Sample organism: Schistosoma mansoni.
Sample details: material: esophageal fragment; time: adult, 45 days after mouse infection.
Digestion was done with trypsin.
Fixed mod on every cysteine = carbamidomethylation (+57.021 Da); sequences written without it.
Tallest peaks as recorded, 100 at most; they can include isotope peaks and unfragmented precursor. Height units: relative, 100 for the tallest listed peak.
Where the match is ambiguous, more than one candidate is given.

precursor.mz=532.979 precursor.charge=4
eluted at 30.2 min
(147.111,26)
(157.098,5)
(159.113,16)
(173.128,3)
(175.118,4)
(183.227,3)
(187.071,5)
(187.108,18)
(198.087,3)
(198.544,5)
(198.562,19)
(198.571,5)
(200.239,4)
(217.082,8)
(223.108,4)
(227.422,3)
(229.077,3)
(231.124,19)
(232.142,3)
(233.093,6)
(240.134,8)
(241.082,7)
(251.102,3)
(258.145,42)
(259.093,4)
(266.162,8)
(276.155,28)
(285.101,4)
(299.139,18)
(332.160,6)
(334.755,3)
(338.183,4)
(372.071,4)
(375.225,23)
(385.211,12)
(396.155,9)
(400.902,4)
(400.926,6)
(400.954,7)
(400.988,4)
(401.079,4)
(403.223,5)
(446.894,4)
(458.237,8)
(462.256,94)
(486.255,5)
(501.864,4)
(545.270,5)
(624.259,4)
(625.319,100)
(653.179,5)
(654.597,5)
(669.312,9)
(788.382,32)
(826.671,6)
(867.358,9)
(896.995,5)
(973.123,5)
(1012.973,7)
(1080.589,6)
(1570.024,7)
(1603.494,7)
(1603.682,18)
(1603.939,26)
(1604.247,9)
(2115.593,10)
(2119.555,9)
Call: KHHMM(ox)GETDEEYYSVEK
Confidence: low, 50%
Could also be: KHHM(ox)MGETDEEYYSVEK (low, 45%)
Precursor neutral mass: 2127.887 Da
Annotation under the best match:
625.32,y5
462.26,y4
258.15,y2-H2O
788.38,y6
276.16,y2
147.11,y1
375.23,y3
187.11,int(SV)
159.11,int(SV-CO)
385.21,b3-H2O
867.36,b7
266.16,b2
217.08,int(TD)
241.08,int(EE-H2O)
233.09,int(YS-H2O)
403.22,b3
187.07,int(GE)
223.11,int(YS-CO)
259.09,int(EE)
251.10,int(YS)